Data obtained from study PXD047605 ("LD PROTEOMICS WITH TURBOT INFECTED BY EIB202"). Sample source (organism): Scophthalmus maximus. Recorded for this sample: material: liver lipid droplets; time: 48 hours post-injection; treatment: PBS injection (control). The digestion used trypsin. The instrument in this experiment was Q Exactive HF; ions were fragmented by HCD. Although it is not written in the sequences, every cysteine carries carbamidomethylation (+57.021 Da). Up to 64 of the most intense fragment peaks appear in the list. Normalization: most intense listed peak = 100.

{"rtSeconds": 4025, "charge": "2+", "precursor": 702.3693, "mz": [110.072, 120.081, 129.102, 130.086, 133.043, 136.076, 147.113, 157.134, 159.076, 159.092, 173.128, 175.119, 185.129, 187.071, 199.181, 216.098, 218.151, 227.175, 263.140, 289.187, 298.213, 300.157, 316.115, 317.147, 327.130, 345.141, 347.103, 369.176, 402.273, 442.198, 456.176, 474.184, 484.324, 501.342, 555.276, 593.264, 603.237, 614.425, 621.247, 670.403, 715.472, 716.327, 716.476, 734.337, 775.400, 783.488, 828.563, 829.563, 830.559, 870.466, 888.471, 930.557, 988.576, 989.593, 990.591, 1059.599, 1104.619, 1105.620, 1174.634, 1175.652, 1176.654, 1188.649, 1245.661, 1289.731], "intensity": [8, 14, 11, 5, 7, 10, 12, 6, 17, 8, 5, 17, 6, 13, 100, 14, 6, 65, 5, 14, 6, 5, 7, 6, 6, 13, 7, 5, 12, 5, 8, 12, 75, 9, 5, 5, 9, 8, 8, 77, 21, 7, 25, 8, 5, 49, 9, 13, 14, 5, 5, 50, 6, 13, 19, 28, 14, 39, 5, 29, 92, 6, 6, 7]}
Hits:
#1 TGGEEFLWPVIR, very high, 99%
Explained intensity: 40%
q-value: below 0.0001
Measured neutral mass: 1402.724 Da
Stretches of unproven order: T1-G2, P9-I11
Identified fragments: 120.081: immonium F | 159.076: b2 | 159.092: immonium W | 175.119: y1 | 216.098: b3 | 316.115: internal-GEE | 317.147: a4 | 327.130: b4-H2O | 345.141: b4 | 456.176: b5-H2O | 474.184: b5 | 484.324: y4 | 603.237: b6-H2O | 621.247: b6 | 670.403: y5 | 716.327: b7-H2O | 734.337: b7 | 783.488: y6 | 930.557: y7 | 1059.599: y8 | 1188.649: y9 | 1245.661: y10
Likely co-fragmented peptide: LLADCLTIVIAAK (2+), giving 147.113: y1 | 218.151: y2 | 227.175: b2 | 289.187: y3 | 298.213: b3 | 402.273: y4 | 501.342: y5 | 614.425: y6 | 715.472: y7